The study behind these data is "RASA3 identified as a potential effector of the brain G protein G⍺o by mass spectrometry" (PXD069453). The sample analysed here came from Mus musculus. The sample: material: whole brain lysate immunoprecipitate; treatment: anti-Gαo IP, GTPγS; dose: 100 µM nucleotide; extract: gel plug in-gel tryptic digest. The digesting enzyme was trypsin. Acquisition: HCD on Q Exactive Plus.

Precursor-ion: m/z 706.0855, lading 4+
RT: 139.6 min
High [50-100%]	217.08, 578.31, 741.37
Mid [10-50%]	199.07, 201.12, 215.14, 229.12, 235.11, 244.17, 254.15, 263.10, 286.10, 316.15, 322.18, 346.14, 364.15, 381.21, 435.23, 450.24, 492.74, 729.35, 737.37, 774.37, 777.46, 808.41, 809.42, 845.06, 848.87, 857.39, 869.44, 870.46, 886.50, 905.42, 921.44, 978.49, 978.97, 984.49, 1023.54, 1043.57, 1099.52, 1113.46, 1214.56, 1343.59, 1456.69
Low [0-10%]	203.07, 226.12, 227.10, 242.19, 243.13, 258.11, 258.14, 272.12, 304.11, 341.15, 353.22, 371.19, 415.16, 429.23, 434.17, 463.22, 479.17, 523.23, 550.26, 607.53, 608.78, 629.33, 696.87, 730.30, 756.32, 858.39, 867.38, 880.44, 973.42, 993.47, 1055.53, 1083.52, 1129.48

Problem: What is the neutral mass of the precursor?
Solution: From (m/z − 1.00728) × 4 we get 2820.313 Da.

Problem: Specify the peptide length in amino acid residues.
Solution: 23 residues long.

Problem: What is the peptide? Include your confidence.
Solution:
1. TSTDFSEVIKQELEDN(deam)DKYQQFR [very strong]

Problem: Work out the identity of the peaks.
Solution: y5 = 741.37 | y4 = 578.31 | y3 = 450.24 | y6++ = 435.23 | y8 = 1099.52 | y9 = 1214.56 | y10 = 1343.59 | internal-TDF-H2O = 346.14 | internal-TDF = 364.15 | internal-SEV = 316.15 | y7 = 984.49 | y7++ = 492.74 | y14++ = 921.44 | y13++ = 857.39 | y13-NH3++ = 848.87 | y2 = 322.18 | y11 = 1456.69 | y8++ = 550.26 | b3-H2O = 272.12 | internal-DFSE = 479.17 | internal-SEVI = 429.23 | b8 = 867.38 | y5++ = 371.19 | y17-NH3++ = 1083.52

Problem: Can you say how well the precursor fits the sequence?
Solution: theoretical_mz=706.0845; error=+1.4 ppm.

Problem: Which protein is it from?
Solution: Ankyrin-2 (Ank2, Q8C8R3), residues 2095 to 2117.

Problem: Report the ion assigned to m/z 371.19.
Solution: The peak at m/z 371.19 is assigned to y5++, which represents the last 5 residues (YQQFR), charge 2+.